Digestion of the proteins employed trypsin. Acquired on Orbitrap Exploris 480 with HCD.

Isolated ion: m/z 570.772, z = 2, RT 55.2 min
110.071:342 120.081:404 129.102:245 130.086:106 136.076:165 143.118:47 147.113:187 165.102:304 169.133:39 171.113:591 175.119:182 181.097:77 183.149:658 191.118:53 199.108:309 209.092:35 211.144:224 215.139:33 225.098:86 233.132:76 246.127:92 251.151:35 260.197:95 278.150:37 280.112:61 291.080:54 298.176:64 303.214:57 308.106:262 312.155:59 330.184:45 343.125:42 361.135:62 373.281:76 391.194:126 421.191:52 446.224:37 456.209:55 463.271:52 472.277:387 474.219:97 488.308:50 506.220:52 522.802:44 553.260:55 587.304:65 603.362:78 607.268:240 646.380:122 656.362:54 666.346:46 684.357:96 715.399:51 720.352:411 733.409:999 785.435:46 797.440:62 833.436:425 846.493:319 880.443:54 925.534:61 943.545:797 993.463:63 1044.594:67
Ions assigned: 175.12 [y1], 391.19 [y3], 506.22 [y4], 607.27 [y5], 720.35 [y6], 833.44 [y7], 993.46 [y8], 308.11 [b2], 421.19 [b3], 280.11 [a2], 120.08 [immonium F]
Putative IDs:
1) FC(cam)IITDTDR (0.99)
Chemical formula: C48H77N13O17S | Calculated mass: 1139.5281 Da | Matched intensity: 22%